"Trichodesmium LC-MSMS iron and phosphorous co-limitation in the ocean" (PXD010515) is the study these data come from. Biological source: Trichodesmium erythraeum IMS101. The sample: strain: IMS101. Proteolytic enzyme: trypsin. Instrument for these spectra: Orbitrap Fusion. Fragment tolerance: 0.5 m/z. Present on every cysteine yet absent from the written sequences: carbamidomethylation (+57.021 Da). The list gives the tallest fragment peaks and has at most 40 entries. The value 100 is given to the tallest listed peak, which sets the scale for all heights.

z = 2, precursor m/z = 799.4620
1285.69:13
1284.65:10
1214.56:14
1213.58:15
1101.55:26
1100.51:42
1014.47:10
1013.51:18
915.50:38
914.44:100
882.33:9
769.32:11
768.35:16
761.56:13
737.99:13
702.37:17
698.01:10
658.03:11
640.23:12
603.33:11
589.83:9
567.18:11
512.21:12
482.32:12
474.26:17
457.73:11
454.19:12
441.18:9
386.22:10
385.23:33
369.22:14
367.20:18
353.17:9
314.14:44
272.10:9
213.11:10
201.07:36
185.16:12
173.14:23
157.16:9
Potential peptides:
  TVLALSVPDVEAQKK	0.99
Modified residues: none
Explained intensity: 68%
Backbone bonds with an ion: 9 of 14
Species: Trichodesmium erythraeum
Neutral mass: 1596.909 Da
Assigned peaks: a2 (173.14) | b2 (201.07) | b3 (314.14) | b4-18 (367.20) | b4 (385.23) | y8^2 (457.73) | y4 (474.26) | b6-18 (567.18) | y5 (603.33) | y6 (702.37) | y8 (914.44) | y8+i (915.50) | y9 (1013.51) | y9+i (1014.47) | y10 (1100.51) | y10+i (1101.55) | y11 (1213.58) | y11+i (1214.56) | y12 (1284.65)